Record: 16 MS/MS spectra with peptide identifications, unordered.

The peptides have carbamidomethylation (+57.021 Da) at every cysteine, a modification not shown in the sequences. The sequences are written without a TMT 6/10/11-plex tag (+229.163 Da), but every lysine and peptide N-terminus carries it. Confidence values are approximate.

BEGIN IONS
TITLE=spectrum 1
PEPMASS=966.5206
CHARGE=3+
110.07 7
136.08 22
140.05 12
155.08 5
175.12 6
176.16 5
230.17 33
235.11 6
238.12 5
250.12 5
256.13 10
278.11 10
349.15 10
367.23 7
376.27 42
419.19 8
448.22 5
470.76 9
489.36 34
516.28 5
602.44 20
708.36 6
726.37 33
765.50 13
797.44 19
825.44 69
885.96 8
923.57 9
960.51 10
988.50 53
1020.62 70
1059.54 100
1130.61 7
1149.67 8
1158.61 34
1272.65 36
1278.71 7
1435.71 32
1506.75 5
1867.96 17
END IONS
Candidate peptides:
  HTGSNVYAVNYALEEPGTYILK (prob. 99%)
Modified residues: only the fixed ones
Precursor mass error: +0.8 ppm
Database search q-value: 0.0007
Protein: Calponin-homology (CH) domain-containing protein (NEMVEDRAFT_v1g239614, A7RNL3)
What each peak is:
1059.54 b8
1020.62 y7
825.44 b6
988.50 b7
376.27 y1
1272.65 b10
1158.61 b9
489.36 y2
230.17 cleaved tag
726.37 b5
1435.71 b11
136.08 imm(Y)
602.44 y3
797.44 a6
765.50 y4
349.15 internal-NYA
256.13 internal-PGT
278.11 internal-NY
960.51 p-H2O^3
923.57 y6
1149.67 y8
419.19 internal-PGTY
367.23 b1
110.07 imm(H)
1278.71 y9
1130.61 a9
708.36 b5-H2O
235.11 internal-YA
155.08 internal-PG
448.22 internal-NVYA
238.12 internal-PGT-H2O
250.12 internal-NY-CO
1506.75 b12

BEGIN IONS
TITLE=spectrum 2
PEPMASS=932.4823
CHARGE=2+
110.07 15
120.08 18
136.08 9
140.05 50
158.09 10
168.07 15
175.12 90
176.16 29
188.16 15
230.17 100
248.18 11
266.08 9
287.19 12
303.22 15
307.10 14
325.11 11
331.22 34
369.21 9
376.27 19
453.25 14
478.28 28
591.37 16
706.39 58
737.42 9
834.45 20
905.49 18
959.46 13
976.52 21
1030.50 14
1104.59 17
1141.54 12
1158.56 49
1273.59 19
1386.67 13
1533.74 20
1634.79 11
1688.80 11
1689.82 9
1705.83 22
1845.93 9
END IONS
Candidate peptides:
  TFLDQAAQVNAWDR (prob. 99%)
Modified residues: only the fixed ones
Precursor mass error: +1.2 ppm
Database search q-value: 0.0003
Protein: Nucleoporin NSP1-like C-terminal domain-containing protein (NEMVEDRAFT_v1g233147, A7SFN3)
What each peak is:
230.17 cleaved tag
175.12 y1
706.39 b4
1158.56 y10
331.22 b1
478.28 b2
976.52 b7
834.45 b5
1533.74 y13
1273.59 y11
120.08 imm(F)
905.49 b6
1104.59 b8
591.37 b3
303.22 a1
1030.50 y9
959.46 y8
1386.67 y12
1141.54 y10-NH3
158.09 y1-NH3

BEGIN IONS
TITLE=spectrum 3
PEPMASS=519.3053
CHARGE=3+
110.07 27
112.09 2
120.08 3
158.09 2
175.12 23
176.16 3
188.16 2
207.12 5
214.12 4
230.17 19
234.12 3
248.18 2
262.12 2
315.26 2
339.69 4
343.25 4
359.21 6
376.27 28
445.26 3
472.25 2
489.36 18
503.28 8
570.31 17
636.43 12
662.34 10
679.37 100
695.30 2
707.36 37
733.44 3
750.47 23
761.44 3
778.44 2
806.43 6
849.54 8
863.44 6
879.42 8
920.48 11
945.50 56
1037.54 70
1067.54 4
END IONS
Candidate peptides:
  ENPHVNFIK (prob. 99%)
Modified residues: only the fixed ones
Precursor mass error: +1.1 ppm
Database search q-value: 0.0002
Protein: Thioredoxin domain-containing protein (NEMVEDRAFT_v1g89807, A7RQK5)
What each peak is:
679.37 a4
707.36 b4
376.27 y1
110.07 imm(H)
750.47 y4
230.17 cleaved tag
489.36 y2
570.31 b3
636.43 y3
920.48 b6
849.54 y5
806.43 b5
359.21 b1
1067.54 b7
733.44 y4-NH3
120.08 imm(F)
445.26 a2
778.44 a5

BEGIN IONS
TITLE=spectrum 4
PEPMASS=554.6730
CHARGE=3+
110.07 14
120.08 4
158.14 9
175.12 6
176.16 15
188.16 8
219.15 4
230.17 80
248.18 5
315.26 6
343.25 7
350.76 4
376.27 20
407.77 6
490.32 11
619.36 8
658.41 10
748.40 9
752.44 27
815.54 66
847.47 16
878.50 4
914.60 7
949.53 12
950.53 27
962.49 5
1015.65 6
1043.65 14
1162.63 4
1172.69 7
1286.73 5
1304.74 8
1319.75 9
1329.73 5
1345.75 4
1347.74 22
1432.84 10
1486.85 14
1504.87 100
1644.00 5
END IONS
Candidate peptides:
  IKDVEENK (prob. 99%)
Modified residues: only the fixed ones
Precursor mass error: +0.2 ppm
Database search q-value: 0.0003
Protein: glutamate carboxypeptidase II (NEMVEDRAFT_v1g116624, A7SFK9)
What each peak is:
230.17 cleaved tag
815.54 b3
376.27 y1
847.47 y5
1043.65 b5
490.32 y2
1319.75 y7
748.40 y4
619.36 y3
343.25 b1
914.60 b4
1172.69 b6
315.26 a1
1015.65 a5
1286.73 b7
962.49 y6
350.76 b2^2

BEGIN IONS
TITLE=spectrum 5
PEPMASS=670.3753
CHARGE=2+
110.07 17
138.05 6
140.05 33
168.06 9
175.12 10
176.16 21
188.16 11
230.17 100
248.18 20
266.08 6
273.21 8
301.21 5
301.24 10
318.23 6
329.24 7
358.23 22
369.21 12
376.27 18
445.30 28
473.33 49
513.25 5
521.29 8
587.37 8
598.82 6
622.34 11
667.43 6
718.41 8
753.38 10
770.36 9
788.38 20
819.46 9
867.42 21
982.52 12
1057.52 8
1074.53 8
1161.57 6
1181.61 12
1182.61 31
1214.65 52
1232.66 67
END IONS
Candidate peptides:
  QYTMNPK (prob. 99%)
Modified residues: only the fixed ones
Precursor mass error: -0.8 ppm
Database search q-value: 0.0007
Protein: Cytoplasmic dynein 2 heavy chain 1 (NEMVEDRAFT_v1g244113, A7SBE7)
What each peak is:
230.17 cleaved tag
473.33 y2
358.23 b1
867.42 b5
376.27 y1
982.52 y6
622.34 b3
753.38 b4
819.46 y5
718.41 y4
587.37 y3
521.29 b2

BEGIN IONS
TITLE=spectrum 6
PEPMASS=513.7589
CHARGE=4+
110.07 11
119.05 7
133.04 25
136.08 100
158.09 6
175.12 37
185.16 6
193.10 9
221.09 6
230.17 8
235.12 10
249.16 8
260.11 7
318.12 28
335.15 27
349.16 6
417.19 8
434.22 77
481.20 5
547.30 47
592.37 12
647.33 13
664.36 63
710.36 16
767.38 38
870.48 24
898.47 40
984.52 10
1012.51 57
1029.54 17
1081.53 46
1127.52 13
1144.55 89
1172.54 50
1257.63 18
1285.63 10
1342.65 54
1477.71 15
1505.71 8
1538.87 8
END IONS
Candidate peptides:
  YRDPHNCLGYIVCR (prob. 99%)
Modified residues: only the fixed ones
Precursor mass error: +1.6 ppm
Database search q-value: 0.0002
Protein: Chitin-binding type-2 domain-containing protein (NEMVEDRAFT_v1g180912, A7RQV4)
What each peak is:
136.08 imm(Y)
1144.55 a7
434.22 y3
664.36 b3
1012.51 b6
1342.65 b9
1172.54 b7
547.30 y4
898.47 b5
767.38 y6
175.12 y1
318.12 y2-NH3
335.15 y2
133.04 imm(C(cam))
870.48 a5
1257.63 a8
710.36 y5
1477.71 a10
647.33 b3-NH3
110.07 imm(H)
1285.63 b8
235.12 internal-PH
984.52 a6
193.10 internal-GY-CO
417.19 y3-NH3
230.17 cleaved tag
1505.71 b10
260.11 internal-VC
349.16 internal-PHN
158.09 y1-NH3
221.09 internal-GY

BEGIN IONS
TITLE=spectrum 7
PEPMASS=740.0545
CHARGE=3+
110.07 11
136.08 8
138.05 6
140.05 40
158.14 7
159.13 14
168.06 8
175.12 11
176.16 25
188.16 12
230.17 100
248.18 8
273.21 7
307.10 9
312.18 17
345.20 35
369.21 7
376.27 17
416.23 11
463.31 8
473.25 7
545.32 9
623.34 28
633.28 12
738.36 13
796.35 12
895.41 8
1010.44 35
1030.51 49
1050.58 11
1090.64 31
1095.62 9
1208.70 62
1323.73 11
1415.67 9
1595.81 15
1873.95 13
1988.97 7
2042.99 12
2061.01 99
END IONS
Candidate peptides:
  DAGCYVDLKDCSK (prob. 99%)
Modified residues: only the fixed ones
Precursor mass error: +1.7 ppm
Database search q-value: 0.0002
What each peak is:
230.17 cleaved tag
1208.70 y6
1010.44 b7
345.20 b1
623.34 y3
376.27 y1
1595.81 b10
1873.95 y12
738.36 y4
796.35 b5
633.28 b4
416.23 b2
1323.73 y7
1095.62 y5
136.08 imm(Y)
463.31 y2
895.41 b6
473.25 b3

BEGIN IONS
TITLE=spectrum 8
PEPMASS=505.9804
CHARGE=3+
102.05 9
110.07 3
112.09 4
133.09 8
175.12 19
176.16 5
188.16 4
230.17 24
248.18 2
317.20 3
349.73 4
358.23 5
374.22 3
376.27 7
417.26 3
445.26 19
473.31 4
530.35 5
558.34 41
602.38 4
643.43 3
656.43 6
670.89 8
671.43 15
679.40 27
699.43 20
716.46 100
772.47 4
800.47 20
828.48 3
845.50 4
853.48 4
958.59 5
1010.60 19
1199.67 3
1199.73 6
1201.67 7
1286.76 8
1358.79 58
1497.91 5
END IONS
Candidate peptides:
  SGALIEPSKR (prob. 99%)
Modified residues: only the fixed ones
Precursor mass error: +0.5 ppm
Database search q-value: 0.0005
Protein: Ig-like domain-containing protein (NEMVEDRAFT_v1g134122, A7SVH5)
What each peak is:
716.46 y4
558.34 b4
230.17 cleaved tag
699.43 y4-NH3
800.47 b6
445.26 b3
175.12 y1
671.43 b5
102.05 imm(E)
1199.73 y9
530.35 a4
958.59 y6
845.50 y5
349.73 y4-H2O^2
602.38 y3-NH3
112.09 imm(R-NH3)
772.47 a6
317.20 b1
417.26 a3
828.48 y5-NH3
374.22 b2
643.43 a5

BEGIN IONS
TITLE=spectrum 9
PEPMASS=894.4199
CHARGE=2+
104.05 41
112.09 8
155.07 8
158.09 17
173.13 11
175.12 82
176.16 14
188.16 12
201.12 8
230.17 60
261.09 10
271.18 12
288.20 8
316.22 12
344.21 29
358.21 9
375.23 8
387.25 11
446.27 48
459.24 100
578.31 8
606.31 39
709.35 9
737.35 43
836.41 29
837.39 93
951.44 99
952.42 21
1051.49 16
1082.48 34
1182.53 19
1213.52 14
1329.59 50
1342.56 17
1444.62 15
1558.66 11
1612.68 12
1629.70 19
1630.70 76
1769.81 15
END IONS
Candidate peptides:
  NDFMVDMMEASLR (prob. 99%)
Modified residues: only the fixed ones
Precursor mass error: -0.1 ppm
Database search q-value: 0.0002
Protein: Translocon-associated protein subunit alpha (NEMVEDRAFT_v1g90748, A7RRI8)
What each peak is:
459.24 b2
951.44 b6
837.39 y7
175.12 y1
230.17 cleaved tag
1329.59 y11
446.27 y4
737.35 b4
104.05 imm(M)
606.31 b3
1082.48 b7
344.21 b1
836.41 b5
952.42 y8
1182.53 y10
158.09 y1-NH3
1342.56 b9
1051.49 y9
1444.62 y12
1213.52 b8
316.22 a1
271.18 y2-NH3
173.13 internal-SL-CO
261.09 internal-ME
709.35 a4
358.21 y3-NH3
112.09 imm(R-NH3)
288.20 y2
201.12 internal-SL
578.31 a3
375.23 y3

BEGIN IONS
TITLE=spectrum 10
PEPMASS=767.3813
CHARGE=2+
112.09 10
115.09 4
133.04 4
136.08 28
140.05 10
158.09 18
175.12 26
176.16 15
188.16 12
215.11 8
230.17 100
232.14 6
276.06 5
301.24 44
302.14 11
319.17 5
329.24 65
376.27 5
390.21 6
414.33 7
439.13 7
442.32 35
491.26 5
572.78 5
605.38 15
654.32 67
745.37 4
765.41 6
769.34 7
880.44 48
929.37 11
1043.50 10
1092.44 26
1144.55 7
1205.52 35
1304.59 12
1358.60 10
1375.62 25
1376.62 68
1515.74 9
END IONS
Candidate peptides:
  VIYCDYTASGR (prob. 99%)
Modified residues: only the fixed ones
Precursor mass error: -1.0 ppm
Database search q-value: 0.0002
Protein: Aminotransferase class V domain-containing protein (NEMVEDRAFT_v1g81132, A7RGY9)
What each peak is:
230.17 cleaved tag
654.32 y6
329.24 b1
880.44 b5
301.24 a1
1205.52 y10
442.32 b2
136.08 imm(Y)
1092.44 y9
175.12 y1
158.09 y1-NH3
605.38 b3
929.37 y8
302.14 y3-NH3
1043.50 b6
112.09 imm(R-NH3)
215.11 y2-NH3
414.33 a2
1144.55 b7
769.34 y7
439.13 internal-YCD
765.41 b4
232.14 y2
390.21 y4
319.17 y3
276.06 internal-CD
491.26 y5
133.04 imm(C(cam))

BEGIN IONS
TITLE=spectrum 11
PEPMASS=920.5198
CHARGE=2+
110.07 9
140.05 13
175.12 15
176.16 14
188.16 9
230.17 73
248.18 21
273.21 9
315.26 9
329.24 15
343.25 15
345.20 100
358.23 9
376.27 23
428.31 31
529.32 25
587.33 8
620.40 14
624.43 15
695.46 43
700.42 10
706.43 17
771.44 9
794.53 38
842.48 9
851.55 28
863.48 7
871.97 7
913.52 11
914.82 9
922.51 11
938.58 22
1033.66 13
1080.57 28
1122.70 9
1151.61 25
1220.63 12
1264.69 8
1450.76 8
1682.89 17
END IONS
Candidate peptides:
  QTQLYLEDMIK (prob. 90%)
Modified residues: only the fixed ones
Precursor mass error: +1.8 ppm
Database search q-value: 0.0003
Protein: RanBP-type and C3HC4-type zinc finger-containing protein 1 (NEMVEDRAFT_v1g235198, A7SAP2)
What each peak is:
230.17 cleaved tag
376.27 y1
620.40 y3
1220.63 b8
700.42 b4
358.23 b1
587.33 b3
863.48 b5

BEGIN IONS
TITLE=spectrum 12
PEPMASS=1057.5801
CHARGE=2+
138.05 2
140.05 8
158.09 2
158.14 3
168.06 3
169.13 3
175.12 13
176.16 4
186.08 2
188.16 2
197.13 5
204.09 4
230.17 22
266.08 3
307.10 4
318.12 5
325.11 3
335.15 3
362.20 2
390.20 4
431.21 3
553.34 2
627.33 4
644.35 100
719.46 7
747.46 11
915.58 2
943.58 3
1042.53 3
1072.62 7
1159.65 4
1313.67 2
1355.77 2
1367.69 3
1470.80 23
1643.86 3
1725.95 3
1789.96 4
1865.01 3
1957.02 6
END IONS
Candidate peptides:
  CKPVESPVDPVICR (prob. 99%)
Modified residues: only the fixed ones
Precursor mass error: +1.3 ppm
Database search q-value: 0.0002
Protein: Uncharacterized protein (NEMVEDRAFT_v1g207295, A7S5X4)
What each peak is:
644.35 y5
1470.80 b9
230.17 cleaved tag
175.12 y1
747.46 b2
719.46 a2
1072.62 b5
318.12 y2-NH3
197.13 internal-PV
1159.65 b6
627.33 y5-NH3
390.20 b1
431.21 y3-NH3
1367.69 y12
943.58 b4
335.15 y2
1042.53 y9
169.13 internal-PV-CO
158.09 y1-NH3
362.20 a1
1355.77 b8
915.58 a4

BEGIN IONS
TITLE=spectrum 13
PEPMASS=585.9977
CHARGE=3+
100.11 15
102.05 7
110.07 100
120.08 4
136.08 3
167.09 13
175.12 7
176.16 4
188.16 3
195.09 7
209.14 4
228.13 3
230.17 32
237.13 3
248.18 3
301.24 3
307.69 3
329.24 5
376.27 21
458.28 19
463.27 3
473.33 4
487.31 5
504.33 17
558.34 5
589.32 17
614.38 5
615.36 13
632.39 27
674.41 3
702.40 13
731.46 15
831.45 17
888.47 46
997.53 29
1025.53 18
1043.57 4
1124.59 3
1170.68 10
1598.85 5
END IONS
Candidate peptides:
  VEMIEGHVQQK (prob. 99%)
Modified residues: only the fixed ones
Precursor mass error: -2.4 ppm
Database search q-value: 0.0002
Protein: Conserved oligomeric Golgi complex subunit 3 (NEMVEDRAFT_v1g243055, A7S5S8)
What each peak is:
110.07 imm(H)
888.47 b6
230.17 cleaved tag
997.53 a7
632.39 y3
376.27 y1
458.28 b2
1025.53 b7
589.32 b3
504.33 y2
831.45 b5
731.46 y4
702.40 b4
615.36 y3-NH3
167.09 internal-GH-CO
195.09 internal-GH
102.05 imm(E)
487.31 y2-NH3
329.24 b1
614.38 y3-H2O
209.14 internal-HV-CO
1124.59 b8
463.27 y6^2
237.13 internal-HV
301.24 a1
228.13 internal-VQ
674.41 a4

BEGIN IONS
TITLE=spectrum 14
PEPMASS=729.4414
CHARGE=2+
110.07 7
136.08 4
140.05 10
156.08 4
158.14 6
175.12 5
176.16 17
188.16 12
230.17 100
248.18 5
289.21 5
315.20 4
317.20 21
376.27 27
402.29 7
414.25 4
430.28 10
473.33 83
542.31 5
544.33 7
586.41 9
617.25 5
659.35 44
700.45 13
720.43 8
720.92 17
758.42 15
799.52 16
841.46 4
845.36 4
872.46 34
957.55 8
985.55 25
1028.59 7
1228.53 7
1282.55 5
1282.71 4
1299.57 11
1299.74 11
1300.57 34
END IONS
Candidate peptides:
  SINDVNLPK (prob. 99%)
Modified residues: only the fixed ones
Precursor mass error: +1.9 ppm
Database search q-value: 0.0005
Protein: Dynein axonemal heavy chain 7 (NEMVEDRAFT_v1g161999, A7RRR2)
What each peak is:
230.17 cleaved tag
473.33 y2
659.35 b4
872.46 b6
376.27 y1
985.55 b7
317.20 b1
720.92 p-NH3^2
799.52 y5
758.42 b5
700.45 y4
430.28 b2
586.41 y3
720.43 p-H2O^2
957.55 a7
402.29 a2
544.33 b3
1028.59 y7
289.21 a1

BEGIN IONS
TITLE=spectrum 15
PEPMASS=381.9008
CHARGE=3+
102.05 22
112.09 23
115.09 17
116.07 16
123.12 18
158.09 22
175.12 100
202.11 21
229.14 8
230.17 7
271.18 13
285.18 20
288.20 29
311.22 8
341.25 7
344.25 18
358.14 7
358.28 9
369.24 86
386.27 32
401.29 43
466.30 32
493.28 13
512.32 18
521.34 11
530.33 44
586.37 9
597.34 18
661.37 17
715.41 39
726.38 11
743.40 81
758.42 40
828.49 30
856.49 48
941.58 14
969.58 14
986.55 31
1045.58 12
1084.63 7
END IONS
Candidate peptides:
  RPMELLR (prob. 99%)
Modified residues: only the fixed ones
Precursor mass error: +0.8 ppm
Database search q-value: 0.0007
Protein: C2 domain-containing protein (NEMVEDRAFT_v1g98802, A7RZG6)
What each peak is:
175.12 y1
743.40 b4
856.49 b5
530.33 y4
401.29 y3
758.42 y6
715.41 a4
466.30 b2-NH3
386.27 b1
828.49 a5
288.20 y2
112.09 imm(R-NH3)
158.09 y1-NH3
102.05 imm(E)
512.32 y4-H2O
597.34 b3-NH3
661.37 y5
941.58 a6
969.58 b6
271.18 y2-NH3
726.38 b4-NH3
358.28 a1
586.37 a3
230.17 cleaved tag
358.14 internal-PME

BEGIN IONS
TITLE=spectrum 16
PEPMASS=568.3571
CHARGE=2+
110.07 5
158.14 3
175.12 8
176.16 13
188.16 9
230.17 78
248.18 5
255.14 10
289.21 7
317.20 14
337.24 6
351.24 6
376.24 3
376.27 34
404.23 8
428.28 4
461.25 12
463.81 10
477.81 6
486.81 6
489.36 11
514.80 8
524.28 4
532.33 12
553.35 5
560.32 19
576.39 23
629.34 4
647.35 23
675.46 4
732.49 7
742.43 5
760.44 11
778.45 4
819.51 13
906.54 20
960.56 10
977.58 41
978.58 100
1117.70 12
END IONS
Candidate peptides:
  SSGVSIK (prob. 99%)
Modified residues: only the fixed ones
Precursor mass error: -1.6 ppm
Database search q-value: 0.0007
Protein: Multiple PDZ domain protein (NEMVEDRAFT_v1g216282, A7SRG3)
What each peak is:
230.17 cleaved tag
376.27 y1
647.35 b5
576.39 y3
560.32 b4
317.20 b1
819.51 y6
461.25 b3
532.33 a4
489.36 y2
760.44 b6
404.23 b2
289.21 a1
742.43 b6-H2O
675.46 y4
629.34 b5-H2O
376.24 a2

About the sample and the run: The sample was prepared from Nematostella vectensis. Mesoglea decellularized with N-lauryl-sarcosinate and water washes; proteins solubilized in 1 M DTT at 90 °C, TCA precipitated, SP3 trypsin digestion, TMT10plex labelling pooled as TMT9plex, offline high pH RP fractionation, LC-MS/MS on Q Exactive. The digestion used trypsin. Instrument for these spectra: Q Exactive.